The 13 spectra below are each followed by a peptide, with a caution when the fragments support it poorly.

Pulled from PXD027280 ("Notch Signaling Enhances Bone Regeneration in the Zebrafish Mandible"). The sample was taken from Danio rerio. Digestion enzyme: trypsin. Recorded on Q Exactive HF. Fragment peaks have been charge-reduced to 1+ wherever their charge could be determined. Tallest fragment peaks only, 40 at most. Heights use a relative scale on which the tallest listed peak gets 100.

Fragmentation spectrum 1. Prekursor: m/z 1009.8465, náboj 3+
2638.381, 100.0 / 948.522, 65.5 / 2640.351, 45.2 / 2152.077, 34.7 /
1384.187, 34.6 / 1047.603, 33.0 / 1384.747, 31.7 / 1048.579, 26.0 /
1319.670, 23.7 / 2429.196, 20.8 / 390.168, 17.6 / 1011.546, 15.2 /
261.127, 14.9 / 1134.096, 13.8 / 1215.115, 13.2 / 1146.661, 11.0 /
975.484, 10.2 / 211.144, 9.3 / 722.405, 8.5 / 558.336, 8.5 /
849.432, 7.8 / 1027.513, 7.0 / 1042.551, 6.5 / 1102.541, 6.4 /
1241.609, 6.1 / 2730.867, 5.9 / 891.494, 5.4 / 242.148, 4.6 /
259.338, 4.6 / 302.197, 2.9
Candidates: {"LM[Oxidation]EPIYLVEIQC[Carbamidomethyl]PEQVVGGIYGVLNR + a sodium ion in place of a proton (+21.982 Da) (site open)": "uncertain"}
Identified fragments: 211.144 [int(PI)]; 242.148 [int(IQ)]; 261.127 [b2]; 390.168 [b3]; 558.336 [y5]; 891.494 [y8]; 948.522 [y9]; 1047.603 [y10]; 1146.661 [y11]; 1319.670 [y23^2]; 1384.187 [y24^2]; 2152.077 [y19]; 2638.381 [y23]

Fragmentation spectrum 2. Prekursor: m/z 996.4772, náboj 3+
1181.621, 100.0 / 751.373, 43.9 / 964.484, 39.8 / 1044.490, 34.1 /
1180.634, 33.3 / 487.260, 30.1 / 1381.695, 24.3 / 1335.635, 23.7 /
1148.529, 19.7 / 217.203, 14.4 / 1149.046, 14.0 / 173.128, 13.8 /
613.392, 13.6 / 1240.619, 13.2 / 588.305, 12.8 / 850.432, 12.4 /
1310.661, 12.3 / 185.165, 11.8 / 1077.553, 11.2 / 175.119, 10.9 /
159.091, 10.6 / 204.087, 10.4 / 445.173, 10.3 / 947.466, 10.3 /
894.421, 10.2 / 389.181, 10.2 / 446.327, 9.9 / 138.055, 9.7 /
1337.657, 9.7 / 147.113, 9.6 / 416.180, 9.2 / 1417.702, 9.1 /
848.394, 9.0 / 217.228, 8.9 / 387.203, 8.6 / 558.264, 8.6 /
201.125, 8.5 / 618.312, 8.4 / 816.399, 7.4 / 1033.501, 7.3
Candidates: {"SM[Oxidation]TLELPPTGVSEDC[Carbamidomethyl]LYLNVYTPSQR via the M+1 peak": "favoured", "SMTLELP[Oxidation]PTGVSEDC[Carbamidomethyl]LYLNVYTPSQR via the M+1 peak": "outside chance", "SMTLELPP[Oxidation]TGVSEDC[Carbamidomethyl]LYLNVYTPSQR via the M+1 peak": "outside chance"}
The peaks do not settle the modification site.
Taxon: Danio rerio
Identified fragments (first sequence): 175.119 [y1]; 487.260 [y4]; 588.305 [y5]; 751.373 [y6]; 850.432 [y7]; 947.466 [y8-NH3]; 964.484 [y8]; 1077.553 [y9]; 1148.529 [y20^2]; 1240.619 [y10]

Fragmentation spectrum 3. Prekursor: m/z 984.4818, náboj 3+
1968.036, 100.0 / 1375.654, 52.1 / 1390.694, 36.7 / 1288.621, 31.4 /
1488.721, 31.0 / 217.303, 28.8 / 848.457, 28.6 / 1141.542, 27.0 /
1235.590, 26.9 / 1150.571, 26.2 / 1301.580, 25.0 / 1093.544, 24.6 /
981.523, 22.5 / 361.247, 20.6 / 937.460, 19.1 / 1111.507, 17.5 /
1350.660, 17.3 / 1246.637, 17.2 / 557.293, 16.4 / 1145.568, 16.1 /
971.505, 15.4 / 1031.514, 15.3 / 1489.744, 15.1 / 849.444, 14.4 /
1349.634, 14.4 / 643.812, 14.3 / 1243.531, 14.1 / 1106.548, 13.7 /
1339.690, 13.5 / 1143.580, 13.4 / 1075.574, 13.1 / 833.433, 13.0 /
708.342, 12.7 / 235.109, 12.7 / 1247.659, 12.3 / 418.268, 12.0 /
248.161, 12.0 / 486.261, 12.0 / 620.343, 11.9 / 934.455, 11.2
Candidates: {"ALVSDAIQ[Deamidated]AGIMC[Carbamidomethyl]DLGSGNNIDLC[Carbamidomethyl]VITK via the M+2 peak": "favoured", "ALVSDAIQAGIMC[Carbamidomethyl]DLGSGNNIDLC[Carbamidomethyl]VITK via the M+3 peak": "outside chance"}
The extra dalton could be deamidation or an isotope peak.
Taxon: Danio rerio
Identified fragments (first sequence): 248.161 [y2]; 361.247 [y3]; 486.261 [b5]; 557.293 [b6]; 620.343 [y5]; 848.457 [y7]; 1075.574 [y9]; 1246.637 [y11]; 1390.694 [y13]
Probably co-isolated: YKPESSEITAENIISFC[Carbamidomethyl]TSFVEGTLK, 3+, precursor 984.15. Ions: 418.268 [y4]; 934.455 [b8]; 981.523 [y9]; 1288.621 [y11]; 1375.654 [y12]

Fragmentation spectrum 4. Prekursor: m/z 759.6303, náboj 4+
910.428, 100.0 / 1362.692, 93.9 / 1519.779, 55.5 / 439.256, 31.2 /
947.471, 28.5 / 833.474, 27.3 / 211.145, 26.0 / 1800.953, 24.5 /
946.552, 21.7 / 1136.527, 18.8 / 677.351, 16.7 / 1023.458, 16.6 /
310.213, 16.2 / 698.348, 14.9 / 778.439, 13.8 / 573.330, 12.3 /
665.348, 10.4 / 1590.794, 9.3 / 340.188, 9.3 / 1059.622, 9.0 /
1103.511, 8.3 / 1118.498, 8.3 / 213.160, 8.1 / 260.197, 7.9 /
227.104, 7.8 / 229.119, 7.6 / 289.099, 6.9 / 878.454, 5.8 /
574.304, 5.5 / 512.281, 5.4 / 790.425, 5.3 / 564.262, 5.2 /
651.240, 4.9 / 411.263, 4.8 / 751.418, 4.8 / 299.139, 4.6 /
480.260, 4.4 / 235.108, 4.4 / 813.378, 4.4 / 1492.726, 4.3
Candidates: {"YASIC[Carbamidomethyl]QQN[Deamidated]GIVPIVEPEILPDGEHDLK": "favoured"}
Identified fragments: 211.145 [int(PI)]; 213.160 [int(IV)]; 227.104 [int(EP)]; 229.119 [int(VE)]; 235.108 [b2]; 260.197 [y2]; 289.099 [int(C[Carbamidomethyl]Q)]; 310.213 [int(IVP)]; 340.188 [int(PEI)]; 439.256 [int(PIVE)]; 512.281 [y4]; 651.240 [int(PDGEHD)]; 665.348 [int(PIVEPE)]; 698.348 [y6]; 813.378 [y7]; 910.428 [y8]; 1118.498 [b10-H2O]; 1362.692 [y12]; 1590.794 [y14]; 1800.953 [y16]

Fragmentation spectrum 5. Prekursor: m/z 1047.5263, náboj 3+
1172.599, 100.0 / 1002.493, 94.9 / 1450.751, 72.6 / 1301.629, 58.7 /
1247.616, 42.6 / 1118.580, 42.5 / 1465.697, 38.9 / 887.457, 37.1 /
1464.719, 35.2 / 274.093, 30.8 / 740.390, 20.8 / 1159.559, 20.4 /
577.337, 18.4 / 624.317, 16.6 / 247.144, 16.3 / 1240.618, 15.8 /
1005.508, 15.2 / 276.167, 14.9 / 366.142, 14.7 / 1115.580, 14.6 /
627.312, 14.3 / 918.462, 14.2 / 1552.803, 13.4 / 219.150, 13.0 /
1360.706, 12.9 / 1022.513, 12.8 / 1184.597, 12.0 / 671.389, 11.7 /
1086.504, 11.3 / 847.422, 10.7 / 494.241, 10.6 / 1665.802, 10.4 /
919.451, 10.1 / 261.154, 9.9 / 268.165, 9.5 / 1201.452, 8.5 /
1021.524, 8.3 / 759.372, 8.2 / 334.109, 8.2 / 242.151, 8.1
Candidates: {"RTLSSSSQASIEIDSLYEGIDFYTSITR via the M+1 peak": "probable"}
Chemical formula: C136H215N35O50 | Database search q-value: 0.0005
Identified fragments: 276.167 [y2]; 494.241 [b10-H2O^2]; 577.337 [y5]; 624.317 [b12^2]; 740.390 [y6]; 847.422 [b8]; 887.457 [y7]; 918.462 [b9]; 1002.493 [y8]; 1005.508 [b10]; 1115.580 [y9]; 1118.580 [b11]; 1172.599 [y10]; 1247.616 [b12]; 1301.629 [y11]; 1360.706 [b13]; 1464.719 [y12]

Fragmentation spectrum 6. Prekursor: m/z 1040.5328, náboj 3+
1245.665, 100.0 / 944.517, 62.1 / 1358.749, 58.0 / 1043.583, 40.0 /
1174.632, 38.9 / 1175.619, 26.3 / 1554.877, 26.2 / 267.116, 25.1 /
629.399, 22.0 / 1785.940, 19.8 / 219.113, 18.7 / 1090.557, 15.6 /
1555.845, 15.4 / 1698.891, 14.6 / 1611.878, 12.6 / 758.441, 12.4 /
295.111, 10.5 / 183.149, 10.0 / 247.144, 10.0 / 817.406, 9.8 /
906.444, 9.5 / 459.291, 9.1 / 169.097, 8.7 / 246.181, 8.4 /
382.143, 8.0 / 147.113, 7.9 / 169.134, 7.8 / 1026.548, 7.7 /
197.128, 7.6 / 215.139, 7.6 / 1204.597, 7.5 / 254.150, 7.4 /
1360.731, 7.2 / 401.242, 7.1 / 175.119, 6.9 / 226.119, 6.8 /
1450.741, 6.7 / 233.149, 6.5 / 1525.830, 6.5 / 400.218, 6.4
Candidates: {"AFADALEVIPMALAENSGLNPIQTM[Oxidation]TEVR via the M+2 peak": "uncertain", "AFADALEVIPMALAENSGLNP[Oxidation]IQTMTEVR via the M+2 peak": "outside chance"}
The peaks do not settle the modification site.
Identified fragments (first sequence): 175.119 [y1]; 219.113 [b2]; 817.406 [b8]; 1090.557 [y9]; 1204.597 [y10]

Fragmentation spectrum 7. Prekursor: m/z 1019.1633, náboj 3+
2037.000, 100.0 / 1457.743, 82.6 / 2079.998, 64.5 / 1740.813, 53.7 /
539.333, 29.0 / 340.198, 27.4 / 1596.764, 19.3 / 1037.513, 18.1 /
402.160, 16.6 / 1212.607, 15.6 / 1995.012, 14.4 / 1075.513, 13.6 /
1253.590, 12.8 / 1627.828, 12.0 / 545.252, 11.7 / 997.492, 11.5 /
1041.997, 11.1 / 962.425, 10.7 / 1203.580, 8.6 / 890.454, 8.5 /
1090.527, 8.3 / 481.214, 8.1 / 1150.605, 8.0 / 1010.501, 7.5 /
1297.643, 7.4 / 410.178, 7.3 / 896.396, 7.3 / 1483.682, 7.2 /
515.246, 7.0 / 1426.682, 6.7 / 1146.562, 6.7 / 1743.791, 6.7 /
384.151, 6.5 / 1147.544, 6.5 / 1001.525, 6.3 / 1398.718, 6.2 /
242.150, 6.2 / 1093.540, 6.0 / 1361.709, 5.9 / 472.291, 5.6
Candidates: {"SGDAAIVEMIP[Oxidation]GKPMC[Carbamidomethyl]VESFSEYPPLGR via the M+2 peak": "uncertain", "SGDAAIVEMIPGKPM[Oxidation]C[Carbamidomethyl]VESFSEYPPLGR via the M+2 peak": "outside chance"}
The peaks do not settle the modification site.
Identified fragments (first sequence): 384.151 [b5-H2O]; 402.160 [b5]; 515.246 [b6]; 539.333 [y5]; 1090.527 [y19^2]; 1147.544 [y20-NH3^2]; 1483.682 [y27^2]

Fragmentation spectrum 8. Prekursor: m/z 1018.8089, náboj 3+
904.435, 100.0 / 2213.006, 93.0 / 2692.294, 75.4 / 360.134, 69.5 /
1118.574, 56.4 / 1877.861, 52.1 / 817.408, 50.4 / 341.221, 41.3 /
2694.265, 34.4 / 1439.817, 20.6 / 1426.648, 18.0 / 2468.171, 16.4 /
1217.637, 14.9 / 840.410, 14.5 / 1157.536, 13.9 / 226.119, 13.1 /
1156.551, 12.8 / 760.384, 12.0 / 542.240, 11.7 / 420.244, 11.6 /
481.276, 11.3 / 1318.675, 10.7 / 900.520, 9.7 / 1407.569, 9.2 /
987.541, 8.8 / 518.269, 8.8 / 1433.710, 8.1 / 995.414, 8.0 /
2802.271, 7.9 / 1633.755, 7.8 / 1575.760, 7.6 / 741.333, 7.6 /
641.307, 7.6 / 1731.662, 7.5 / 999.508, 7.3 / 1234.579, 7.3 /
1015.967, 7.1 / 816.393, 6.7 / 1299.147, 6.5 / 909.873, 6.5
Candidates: {"AQC[Carbamidomethyl]PQGVVPAC[Carbamidomethyl]HNAEDTVTISGPQDSVSK via the M+2 peak": "probable"}
Chemical formula: C125H202N38O47S2 | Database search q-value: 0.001 | Taxon: Danio rerio
Identified fragments: 226.119 [int(PQ)]; 360.134 [b3]; 420.244 [y4]; 481.276 [int(PQGVV)]; 741.333 [b7]; 760.384 [y7]; 817.408 [y8]; 840.410 [b8]; 904.435 [y9]; 909.873 [b17-NH3^2]; 999.508 [y10-H2O]; 1118.574 [y11]; 1156.551 [y22^2]; 1217.637 [y12]; 1234.579 [y24^2]; 1318.675 [y13]; 1433.710 [y14]; 2213.006 [y21]; 2468.171 [y24]; 2802.271 [b27-NH3]

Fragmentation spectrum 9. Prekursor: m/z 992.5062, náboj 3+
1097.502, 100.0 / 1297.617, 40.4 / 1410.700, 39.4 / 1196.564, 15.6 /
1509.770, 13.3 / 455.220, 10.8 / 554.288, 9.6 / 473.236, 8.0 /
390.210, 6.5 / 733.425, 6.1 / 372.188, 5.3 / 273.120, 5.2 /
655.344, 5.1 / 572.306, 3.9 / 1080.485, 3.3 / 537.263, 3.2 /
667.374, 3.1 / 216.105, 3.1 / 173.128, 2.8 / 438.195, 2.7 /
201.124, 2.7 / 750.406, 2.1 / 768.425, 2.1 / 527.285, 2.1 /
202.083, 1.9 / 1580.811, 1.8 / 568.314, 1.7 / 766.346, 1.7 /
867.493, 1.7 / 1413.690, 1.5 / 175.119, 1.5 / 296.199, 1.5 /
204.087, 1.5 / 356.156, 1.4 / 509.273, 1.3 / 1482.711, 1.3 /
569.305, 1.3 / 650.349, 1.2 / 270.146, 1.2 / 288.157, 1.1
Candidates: {"EISEAYLGKTVSNAVITVPAYFNDSQR via the M+3 peak": "probable"}
Chemical formula: C132H206N34O44 | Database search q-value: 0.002 | Taxon: Danio rerio
Identified fragments: 173.128 [int(IS-CO)]; 175.119 [y1]; 201.124 [int(IS)]; 202.083 [int(SN)]; 270.146 [int(TVS-H2O)]; 273.120 [int(SNA)]; 288.157 [int(TVS)]; 372.188 [int(VSNA)]; 390.210 [y3]; 766.346 [y6]; 1097.502 [y9]; 1196.564 [y10]; 1297.617 [y11]; 1410.700 [y12]; 1509.770 [y13]; 1580.811 [y14]

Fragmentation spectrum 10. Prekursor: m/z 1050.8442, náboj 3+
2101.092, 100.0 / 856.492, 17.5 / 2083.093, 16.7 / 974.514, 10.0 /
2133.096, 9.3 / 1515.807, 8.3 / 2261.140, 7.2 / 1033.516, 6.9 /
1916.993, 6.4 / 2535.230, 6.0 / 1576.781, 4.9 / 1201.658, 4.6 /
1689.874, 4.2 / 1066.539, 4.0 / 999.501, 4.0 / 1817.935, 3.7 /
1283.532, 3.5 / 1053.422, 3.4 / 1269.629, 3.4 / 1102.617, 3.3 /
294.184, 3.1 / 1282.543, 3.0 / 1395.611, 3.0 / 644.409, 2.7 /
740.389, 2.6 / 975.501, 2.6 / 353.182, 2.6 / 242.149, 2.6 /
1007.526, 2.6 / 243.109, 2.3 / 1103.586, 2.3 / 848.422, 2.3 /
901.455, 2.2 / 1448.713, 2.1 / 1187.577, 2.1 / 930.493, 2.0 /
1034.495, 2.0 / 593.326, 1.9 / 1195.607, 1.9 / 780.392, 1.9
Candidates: {"ELQNQM[Oxidation]QESQVQIQMDMSKPDLTAALR via the M+2 peak": "probable"}
Chemical formula: C129H218N38O47S3 | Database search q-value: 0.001 | Taxon: Danio rerio
Identified fragments: 353.182 [b3-H2O]; 593.326 [y11-NH3^2]; 644.409 [y6]; 780.392 [y14-NH3^2]; 856.492 [y8]; 1066.539 [y19^2]; 1448.713 [y13]; 1576.781 [y14]; 1689.874 [y15]; 1817.935 [y16]; 1916.993 [y17]; 2261.140 [y20]

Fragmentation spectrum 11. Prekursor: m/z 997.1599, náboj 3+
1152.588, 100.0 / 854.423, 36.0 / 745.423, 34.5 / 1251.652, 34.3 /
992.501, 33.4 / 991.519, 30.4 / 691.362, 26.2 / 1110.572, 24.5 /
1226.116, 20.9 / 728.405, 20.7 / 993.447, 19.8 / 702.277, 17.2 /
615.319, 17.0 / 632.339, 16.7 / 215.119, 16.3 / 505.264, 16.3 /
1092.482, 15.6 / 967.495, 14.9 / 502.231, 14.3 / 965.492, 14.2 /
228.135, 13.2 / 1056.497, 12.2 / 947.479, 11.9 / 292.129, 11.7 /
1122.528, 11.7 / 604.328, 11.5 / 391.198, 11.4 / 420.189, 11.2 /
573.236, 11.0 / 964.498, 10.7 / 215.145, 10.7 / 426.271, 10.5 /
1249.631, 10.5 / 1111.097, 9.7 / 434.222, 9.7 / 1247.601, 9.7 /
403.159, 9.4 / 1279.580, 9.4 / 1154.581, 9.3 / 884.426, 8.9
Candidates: {"QYQVLLPC[Carbamidomethyl]SVEEYQVGQLYSVAEASK via the M+1 peak": "probable"}
Chemical formula: C133H206N32O44S | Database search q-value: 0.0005 | Taxon: Danio rerio
Identified fragments: 228.135 [int(QV)]; 292.129 [b2]; 391.198 [int(YQV)]; 403.159 [b3-NH3]; 420.189 [b3]; 434.222 [y4]; 502.231 [b4-NH3]; 505.264 [y5]; 573.236 [int(PC[Carbamidomethyl]SVE)]; 604.328 [y6]; 615.319 [b5-NH3]; 632.339 [b5]; 691.362 [y7]; 702.277 [int(PC[Carbamidomethyl]SVEE)]; 728.405 [b6-NH3]; 745.423 [b6]; 854.423 [y8]; 1122.528 [y20^2]; 1152.588 [y11]; 1251.652 [y12]

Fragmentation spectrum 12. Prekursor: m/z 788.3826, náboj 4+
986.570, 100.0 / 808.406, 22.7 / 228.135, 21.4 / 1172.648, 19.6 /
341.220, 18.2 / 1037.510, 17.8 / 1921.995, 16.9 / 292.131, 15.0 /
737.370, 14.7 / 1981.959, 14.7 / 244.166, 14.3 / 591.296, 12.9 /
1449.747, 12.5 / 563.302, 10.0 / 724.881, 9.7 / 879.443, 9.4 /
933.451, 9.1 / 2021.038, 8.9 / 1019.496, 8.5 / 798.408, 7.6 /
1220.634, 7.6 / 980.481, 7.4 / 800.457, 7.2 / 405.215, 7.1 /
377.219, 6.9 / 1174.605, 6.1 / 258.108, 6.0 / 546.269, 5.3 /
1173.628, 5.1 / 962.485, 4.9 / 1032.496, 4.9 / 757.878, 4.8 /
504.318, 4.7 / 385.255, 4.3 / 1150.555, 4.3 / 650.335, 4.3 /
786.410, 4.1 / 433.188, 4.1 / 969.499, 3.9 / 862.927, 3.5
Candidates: {"DIKEKLC[Carbamidomethyl]YVALDFEQEMGTAASSSSLEK via the M+1 peak": "probable"}
Chemical formula: C135H217N33O49S2 | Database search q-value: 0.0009
Identified fragments: 563.302 [y5]; 650.335 [y6]; 724.881 [b12^2]; 737.370 [y7]; 798.408 [b13^2]; 808.406 [y8]; 862.927 [b14^2]; 879.443 [y9]; 962.485 [y10-H2O]; 980.481 [y10]; 1019.496 [y11-H2O]; 1037.510 [y11]; 1220.634 [b10]; 1981.959 [b16]

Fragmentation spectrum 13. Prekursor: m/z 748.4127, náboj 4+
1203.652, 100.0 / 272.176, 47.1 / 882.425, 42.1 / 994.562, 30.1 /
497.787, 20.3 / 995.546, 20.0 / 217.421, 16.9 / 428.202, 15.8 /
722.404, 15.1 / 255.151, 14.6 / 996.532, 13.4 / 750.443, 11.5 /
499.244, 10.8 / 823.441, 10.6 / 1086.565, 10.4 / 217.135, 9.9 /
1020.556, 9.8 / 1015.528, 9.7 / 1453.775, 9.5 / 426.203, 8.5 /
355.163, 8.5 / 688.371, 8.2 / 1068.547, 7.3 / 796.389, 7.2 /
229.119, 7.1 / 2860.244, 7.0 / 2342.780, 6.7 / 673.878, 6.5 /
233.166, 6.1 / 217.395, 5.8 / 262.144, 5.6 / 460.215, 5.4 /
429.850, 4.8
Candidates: {"WLPAGEALLQMITIHLPSPVTAQK[Carbamidomethyl]YR": "outside chance"}
Identified fragments: 272.176 [a2]; 355.163 [int(PAGE)]; 722.404 [y5]; 823.441 [y6]; 1020.556 [y17^2]; 1203.652 [y10]; 1453.775 [y12]